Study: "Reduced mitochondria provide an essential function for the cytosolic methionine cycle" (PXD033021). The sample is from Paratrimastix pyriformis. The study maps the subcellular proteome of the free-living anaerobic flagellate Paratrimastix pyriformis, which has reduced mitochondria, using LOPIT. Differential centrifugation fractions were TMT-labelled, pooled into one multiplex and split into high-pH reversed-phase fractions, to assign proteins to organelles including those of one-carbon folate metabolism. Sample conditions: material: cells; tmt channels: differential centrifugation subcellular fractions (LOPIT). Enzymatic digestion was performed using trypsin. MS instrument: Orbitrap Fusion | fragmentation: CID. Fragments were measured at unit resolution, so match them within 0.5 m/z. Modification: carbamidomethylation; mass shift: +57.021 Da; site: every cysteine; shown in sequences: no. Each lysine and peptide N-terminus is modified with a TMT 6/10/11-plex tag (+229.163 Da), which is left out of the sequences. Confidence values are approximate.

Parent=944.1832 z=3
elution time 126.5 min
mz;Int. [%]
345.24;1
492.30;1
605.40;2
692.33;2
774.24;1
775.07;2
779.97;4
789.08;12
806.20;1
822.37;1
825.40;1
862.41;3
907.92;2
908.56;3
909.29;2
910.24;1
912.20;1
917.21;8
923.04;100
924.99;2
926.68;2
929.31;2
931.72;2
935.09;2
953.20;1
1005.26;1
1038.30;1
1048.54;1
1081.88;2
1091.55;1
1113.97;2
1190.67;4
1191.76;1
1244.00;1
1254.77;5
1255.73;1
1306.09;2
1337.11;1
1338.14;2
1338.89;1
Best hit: DFLSAVANATKPGM[+15.9949]MPAATPLPR
Confidence: about even
Runners-up: DFLSAVANATKPGMM[+15.9949]PAATPLPR (less likely)
Same sequence; the site is what is uncertain.
Species: Paratrimastix pyriformis
Interpreted peaks, assuming the first:
ion	m/z
b11-H2O++	779.97
b11++	789.08
b6	862.41
y12	1254.77
y12 isotope	1255.73